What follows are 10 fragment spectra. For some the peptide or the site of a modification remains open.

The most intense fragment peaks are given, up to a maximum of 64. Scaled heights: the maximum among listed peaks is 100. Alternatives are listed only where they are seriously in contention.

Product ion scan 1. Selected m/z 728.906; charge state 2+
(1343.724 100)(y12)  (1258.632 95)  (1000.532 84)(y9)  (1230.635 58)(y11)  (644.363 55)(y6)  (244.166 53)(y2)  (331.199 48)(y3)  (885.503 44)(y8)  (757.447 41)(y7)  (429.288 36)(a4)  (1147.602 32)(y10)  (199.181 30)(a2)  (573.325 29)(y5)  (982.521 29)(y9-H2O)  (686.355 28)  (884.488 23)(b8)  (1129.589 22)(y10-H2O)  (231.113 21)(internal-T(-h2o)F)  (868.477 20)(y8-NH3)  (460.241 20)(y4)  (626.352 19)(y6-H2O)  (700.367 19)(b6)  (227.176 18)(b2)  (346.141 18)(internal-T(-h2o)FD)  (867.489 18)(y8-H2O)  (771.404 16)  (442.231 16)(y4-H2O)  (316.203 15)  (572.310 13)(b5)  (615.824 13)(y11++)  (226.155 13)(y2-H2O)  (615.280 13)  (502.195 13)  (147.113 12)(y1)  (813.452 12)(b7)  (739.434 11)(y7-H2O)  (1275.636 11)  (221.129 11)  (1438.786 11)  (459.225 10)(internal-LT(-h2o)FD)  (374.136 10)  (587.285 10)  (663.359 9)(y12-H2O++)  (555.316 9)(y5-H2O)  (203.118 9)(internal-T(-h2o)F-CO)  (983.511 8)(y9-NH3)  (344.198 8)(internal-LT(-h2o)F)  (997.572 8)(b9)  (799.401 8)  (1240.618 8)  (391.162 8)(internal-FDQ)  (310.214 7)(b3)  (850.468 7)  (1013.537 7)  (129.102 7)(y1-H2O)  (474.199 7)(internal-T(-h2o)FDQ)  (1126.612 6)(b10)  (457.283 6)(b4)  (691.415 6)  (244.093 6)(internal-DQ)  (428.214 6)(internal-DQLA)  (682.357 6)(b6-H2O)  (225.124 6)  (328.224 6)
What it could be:
1. ILT(-h2o)FDQLALESPK 40%
2. ILTFD(-h2o)QLALESPK 35%

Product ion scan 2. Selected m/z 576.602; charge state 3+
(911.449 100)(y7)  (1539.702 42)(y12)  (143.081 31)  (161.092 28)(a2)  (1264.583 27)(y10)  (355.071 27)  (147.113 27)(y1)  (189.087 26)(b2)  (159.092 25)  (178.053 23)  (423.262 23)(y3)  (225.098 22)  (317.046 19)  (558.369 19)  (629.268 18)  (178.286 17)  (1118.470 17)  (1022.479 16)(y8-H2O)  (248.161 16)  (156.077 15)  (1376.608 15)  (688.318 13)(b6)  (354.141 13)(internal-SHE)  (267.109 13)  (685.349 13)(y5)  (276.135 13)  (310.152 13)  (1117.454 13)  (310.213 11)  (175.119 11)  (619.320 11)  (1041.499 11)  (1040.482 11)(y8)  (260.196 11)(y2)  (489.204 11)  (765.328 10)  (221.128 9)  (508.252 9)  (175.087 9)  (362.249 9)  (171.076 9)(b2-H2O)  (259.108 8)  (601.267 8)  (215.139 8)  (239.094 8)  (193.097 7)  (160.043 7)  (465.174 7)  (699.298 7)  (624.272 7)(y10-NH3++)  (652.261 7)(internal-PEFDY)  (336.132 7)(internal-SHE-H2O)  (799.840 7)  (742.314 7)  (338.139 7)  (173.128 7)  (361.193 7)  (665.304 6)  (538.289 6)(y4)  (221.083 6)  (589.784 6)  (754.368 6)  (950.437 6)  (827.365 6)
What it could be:
1. STFQSHEPEFDYLK 99%

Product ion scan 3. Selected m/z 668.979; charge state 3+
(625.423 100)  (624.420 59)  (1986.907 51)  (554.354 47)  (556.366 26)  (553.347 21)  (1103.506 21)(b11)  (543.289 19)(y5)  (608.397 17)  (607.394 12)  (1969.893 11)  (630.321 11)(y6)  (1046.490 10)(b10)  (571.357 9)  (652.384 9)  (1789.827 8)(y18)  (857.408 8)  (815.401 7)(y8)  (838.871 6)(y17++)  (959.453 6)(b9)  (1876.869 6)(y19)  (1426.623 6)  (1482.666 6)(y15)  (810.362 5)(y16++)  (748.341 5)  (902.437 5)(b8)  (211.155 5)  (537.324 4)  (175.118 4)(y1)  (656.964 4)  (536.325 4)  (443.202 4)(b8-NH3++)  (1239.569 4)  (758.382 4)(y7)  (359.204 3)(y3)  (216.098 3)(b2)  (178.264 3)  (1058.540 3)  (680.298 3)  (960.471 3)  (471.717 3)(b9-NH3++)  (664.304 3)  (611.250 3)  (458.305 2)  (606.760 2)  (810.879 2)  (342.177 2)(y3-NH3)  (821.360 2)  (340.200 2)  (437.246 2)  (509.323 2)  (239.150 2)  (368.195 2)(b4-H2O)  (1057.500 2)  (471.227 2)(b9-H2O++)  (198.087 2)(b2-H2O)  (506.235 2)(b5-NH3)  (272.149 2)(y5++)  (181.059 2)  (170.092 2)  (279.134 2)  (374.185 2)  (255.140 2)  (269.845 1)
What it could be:
1. QSLGHGQH(cam)GSGSGQSPSPSR 50%

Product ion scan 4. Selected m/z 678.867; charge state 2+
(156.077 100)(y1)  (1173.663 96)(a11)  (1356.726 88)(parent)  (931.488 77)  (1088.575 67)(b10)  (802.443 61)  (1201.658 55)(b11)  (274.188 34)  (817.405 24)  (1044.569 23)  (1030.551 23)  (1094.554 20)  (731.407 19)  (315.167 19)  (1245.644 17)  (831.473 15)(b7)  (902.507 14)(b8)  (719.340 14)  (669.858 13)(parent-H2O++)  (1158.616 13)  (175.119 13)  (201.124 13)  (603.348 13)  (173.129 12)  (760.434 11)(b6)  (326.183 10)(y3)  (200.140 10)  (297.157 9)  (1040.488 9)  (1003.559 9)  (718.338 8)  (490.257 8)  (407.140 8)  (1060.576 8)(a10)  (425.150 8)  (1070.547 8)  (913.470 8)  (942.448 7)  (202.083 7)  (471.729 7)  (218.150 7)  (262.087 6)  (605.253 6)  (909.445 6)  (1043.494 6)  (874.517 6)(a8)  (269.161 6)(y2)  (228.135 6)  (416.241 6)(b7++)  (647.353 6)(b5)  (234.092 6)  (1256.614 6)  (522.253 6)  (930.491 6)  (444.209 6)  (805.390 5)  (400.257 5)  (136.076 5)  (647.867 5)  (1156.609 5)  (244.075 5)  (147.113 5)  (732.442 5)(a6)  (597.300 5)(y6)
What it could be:
1. RTELFIAAEGIH 99%

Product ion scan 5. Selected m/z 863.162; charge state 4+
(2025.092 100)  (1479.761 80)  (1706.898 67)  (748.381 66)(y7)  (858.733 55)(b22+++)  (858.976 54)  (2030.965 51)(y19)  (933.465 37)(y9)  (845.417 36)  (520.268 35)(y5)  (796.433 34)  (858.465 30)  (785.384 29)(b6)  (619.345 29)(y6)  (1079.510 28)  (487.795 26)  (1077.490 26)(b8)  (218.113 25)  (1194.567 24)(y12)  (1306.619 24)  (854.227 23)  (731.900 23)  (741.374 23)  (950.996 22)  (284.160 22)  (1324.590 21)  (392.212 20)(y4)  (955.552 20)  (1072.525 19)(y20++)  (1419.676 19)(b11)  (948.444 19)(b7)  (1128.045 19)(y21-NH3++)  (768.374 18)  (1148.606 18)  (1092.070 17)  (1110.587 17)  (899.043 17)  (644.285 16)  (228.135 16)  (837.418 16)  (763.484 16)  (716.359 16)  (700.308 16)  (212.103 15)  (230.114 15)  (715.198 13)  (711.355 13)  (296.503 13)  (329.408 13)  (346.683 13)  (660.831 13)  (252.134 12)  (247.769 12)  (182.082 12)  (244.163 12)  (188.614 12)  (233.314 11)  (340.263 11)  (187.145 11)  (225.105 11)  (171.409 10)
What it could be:
1. (cam)-KDIENQYETQITQIEHEVSSSGQEVQSSAK 20%
2. KDIE(cam)NQYETQITQIEHEVSSSGQEVQSSAK 5%

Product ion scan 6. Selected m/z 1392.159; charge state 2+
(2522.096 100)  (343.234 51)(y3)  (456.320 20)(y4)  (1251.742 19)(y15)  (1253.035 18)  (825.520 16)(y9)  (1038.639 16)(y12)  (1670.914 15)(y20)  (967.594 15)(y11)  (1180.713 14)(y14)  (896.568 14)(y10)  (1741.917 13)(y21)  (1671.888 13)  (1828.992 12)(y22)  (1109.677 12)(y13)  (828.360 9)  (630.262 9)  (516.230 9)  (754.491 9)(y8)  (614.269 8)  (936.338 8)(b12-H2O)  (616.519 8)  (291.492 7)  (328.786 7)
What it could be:
1. SGGGGC(cam)GGGGSYSASSSSAAAAAAAAGAAVLPVK at M+1 90%

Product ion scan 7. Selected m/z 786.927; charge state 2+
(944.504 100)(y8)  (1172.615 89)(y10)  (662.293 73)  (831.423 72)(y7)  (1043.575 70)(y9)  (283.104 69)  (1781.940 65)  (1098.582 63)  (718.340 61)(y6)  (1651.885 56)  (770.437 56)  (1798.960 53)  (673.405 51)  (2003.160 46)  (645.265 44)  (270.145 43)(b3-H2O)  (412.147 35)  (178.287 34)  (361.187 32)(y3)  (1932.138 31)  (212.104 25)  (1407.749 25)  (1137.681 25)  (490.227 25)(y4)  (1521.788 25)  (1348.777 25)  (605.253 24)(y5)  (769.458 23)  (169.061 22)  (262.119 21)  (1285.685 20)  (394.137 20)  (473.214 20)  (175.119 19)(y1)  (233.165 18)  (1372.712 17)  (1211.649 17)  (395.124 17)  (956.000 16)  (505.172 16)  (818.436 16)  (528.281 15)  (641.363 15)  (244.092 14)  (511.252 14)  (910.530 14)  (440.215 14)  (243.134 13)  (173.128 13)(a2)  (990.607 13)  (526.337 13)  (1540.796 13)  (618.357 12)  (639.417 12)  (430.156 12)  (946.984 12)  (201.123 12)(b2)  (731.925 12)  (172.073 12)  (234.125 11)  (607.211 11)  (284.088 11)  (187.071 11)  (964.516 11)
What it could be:
1. LSSIEVLILDEADR 99%

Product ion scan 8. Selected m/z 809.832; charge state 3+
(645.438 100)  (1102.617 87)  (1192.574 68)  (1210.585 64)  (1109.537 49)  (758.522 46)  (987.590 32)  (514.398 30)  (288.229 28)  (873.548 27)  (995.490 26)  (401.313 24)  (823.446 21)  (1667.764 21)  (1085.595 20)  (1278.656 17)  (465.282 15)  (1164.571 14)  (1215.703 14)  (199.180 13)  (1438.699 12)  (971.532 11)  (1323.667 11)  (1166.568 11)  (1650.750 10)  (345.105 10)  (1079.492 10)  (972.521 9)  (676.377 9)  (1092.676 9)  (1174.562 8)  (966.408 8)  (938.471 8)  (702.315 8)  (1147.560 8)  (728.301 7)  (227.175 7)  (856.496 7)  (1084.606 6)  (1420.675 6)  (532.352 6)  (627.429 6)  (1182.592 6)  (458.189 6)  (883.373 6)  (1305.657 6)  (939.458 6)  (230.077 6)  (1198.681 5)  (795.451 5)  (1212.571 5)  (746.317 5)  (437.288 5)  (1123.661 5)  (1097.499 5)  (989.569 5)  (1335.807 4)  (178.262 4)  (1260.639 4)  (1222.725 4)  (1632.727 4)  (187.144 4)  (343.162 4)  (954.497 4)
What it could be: no peptide assigned

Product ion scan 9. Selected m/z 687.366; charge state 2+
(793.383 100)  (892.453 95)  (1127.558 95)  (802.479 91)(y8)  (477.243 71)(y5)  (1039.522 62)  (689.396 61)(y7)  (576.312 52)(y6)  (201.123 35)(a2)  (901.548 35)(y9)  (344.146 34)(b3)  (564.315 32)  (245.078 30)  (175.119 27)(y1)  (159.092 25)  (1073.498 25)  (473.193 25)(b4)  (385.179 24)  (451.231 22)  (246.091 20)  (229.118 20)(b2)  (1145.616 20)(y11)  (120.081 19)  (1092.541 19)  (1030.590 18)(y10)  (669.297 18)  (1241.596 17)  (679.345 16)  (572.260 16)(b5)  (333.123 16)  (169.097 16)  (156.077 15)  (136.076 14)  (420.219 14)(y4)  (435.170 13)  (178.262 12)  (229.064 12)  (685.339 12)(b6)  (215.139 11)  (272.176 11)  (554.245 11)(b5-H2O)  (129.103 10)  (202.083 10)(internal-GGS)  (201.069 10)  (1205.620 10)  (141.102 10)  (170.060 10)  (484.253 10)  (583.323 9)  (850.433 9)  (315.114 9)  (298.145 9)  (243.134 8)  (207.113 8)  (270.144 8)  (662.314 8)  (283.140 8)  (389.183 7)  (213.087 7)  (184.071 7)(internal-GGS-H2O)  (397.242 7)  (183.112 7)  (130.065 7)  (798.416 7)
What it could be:
1. DIDEVILVGGSTR 70%

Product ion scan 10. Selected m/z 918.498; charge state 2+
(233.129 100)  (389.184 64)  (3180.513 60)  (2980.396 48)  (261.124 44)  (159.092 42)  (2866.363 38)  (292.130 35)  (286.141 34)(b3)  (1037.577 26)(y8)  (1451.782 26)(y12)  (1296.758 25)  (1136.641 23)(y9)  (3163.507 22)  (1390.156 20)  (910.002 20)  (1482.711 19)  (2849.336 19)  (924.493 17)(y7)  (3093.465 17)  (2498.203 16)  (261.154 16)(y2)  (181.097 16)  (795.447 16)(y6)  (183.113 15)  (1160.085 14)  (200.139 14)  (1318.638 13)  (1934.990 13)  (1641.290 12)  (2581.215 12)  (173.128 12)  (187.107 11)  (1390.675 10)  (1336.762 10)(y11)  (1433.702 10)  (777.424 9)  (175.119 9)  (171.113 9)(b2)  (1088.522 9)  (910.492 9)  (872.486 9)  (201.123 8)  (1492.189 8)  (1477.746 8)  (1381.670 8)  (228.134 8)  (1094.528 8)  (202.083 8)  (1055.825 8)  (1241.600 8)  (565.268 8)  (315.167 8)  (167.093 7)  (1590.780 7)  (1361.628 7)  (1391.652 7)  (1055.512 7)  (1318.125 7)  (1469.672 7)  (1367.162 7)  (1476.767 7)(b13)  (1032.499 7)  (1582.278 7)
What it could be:
1. GLDVDSLVIEH(cam)IQVNK 70%

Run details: Sample species: Mus musculus. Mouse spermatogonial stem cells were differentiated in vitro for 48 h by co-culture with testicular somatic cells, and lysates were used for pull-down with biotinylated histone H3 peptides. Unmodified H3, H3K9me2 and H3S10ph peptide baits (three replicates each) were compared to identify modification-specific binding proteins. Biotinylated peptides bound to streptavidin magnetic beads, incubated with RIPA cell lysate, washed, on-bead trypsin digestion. The protease here was trypsin. Data acquired on Orbitrap Fusion Lumos. Note that fragments of known charge are reported as if singly charged.